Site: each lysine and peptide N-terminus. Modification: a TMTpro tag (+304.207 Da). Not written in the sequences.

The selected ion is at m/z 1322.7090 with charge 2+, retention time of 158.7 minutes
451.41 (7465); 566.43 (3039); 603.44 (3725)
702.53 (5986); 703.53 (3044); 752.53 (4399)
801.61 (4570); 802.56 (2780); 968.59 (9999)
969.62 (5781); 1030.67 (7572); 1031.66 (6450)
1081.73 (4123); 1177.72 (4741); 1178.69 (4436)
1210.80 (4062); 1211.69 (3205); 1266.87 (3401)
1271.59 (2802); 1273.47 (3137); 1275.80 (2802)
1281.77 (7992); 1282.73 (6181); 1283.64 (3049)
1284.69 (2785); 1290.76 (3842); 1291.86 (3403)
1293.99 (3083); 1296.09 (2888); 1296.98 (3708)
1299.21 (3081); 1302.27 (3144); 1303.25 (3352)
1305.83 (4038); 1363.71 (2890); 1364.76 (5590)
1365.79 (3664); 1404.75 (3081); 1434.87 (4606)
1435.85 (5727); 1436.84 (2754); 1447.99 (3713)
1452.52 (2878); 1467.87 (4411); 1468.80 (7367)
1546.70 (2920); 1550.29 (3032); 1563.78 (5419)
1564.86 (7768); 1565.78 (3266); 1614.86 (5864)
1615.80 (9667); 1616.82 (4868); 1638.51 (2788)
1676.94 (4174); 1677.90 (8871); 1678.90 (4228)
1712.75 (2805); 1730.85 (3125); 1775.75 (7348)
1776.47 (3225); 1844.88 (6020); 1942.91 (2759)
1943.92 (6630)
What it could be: {"LNAVVNDFWAEISESVDK": 0.99}
Calculated mass: 2643.4041 Da; Error: -0.3 ppm; Protein: 26S proteasome non-ATPase regulatory subunit 1 (PSMD1, Q99460); Residues: 27-44; Order not shown by the fragments: L1-A3, N6-D7, S13-E14, S15-V16
Fragment annotation:
968.59,y6
1281.77,y9
1030.67,b7
451.41,y1
1282.73,y9 13C
702.53,b4
1614.86,y11
969.62,y6 13C
1563.78,b11
1177.72,b8
1434.87,b10
801.61,b5
1178.69,b8 13C
1467.87,y10
752.53,y4
1676.94,b12
1081.73,y7
1210.80,y8
603.44,b3
1211.69,y8 13C
703.53,b4 13C
566.43,y2
1363.71,b9
802.56,b5 13C
1942.91,y14

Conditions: The specimen is from Homo sapiens. Conditions of this sample: strain: HEK293T; material: cultured cells; extract: AHA-labelled newly synthesized proteins, streptavidin enrichment. The protease here was trypsin. Mass spectrometer: Orbitrap Fusion Lumos. Fragmentation method: CID. Fragments were measured at unit resolution, so match them within 0.5 m/z.